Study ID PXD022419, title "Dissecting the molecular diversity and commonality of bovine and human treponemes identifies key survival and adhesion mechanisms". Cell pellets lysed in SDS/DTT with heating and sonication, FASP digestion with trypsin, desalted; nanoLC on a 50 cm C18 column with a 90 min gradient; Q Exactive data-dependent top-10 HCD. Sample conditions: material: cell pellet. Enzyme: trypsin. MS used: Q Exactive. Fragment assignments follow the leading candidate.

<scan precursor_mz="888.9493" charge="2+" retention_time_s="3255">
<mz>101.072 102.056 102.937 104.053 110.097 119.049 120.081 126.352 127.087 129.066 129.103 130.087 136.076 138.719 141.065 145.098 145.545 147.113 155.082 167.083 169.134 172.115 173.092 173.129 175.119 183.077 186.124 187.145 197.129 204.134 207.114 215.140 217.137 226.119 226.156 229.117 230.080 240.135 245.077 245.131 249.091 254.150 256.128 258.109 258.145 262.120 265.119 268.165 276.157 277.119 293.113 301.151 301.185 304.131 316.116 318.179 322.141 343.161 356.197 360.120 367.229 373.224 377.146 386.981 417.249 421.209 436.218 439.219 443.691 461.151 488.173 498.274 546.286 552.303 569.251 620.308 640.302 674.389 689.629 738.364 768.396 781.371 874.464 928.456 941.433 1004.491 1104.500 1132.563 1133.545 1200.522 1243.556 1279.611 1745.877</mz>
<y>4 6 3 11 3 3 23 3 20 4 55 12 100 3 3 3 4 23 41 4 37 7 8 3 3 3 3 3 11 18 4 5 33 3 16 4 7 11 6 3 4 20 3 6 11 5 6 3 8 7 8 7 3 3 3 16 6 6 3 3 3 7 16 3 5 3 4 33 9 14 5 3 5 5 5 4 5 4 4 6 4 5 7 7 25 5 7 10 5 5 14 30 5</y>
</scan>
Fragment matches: 102.056: imm E, 104.053: imm M, 120.081: imm F, 129.103: y1-H2O, 130.087: y1-NH3, 147.113: y1, 186.124: y2-H2O, 204.134: y2, 217.137: a2, 245.131: b2, 254.150: int(GPV), 268.165: int(LGP), 301.151: y3-NH3, 318.179: y3, 343.161: int(EVN), 417.249: y4, 498.274: b5, 546.286: y5, 640.302: y11++, 674.389: y6, 738.364: y13++, 874.464: y8, 1132.563: y10, 1279.611: y11
Possible sequences: {"MLGPVFEEAEKEVNGK": "firm, 99%"}
Modifications: none | Error: +4.3 ppm | Bonds covered: 11 of 15 | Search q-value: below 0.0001 | Neutral mass: 1775.884 Da
Further peaks fit a co-eluting peptide: KYEQAYTGYM(ox)TAADEFNDIYEK/3 at m/z 889.39, with 276.157: y2, 421.209: b3, 439.219: y3, 552.303: y4, 620.308: b5, 781.371: y6, 941.433: b8, 1104.500: b9, 1243.556: y10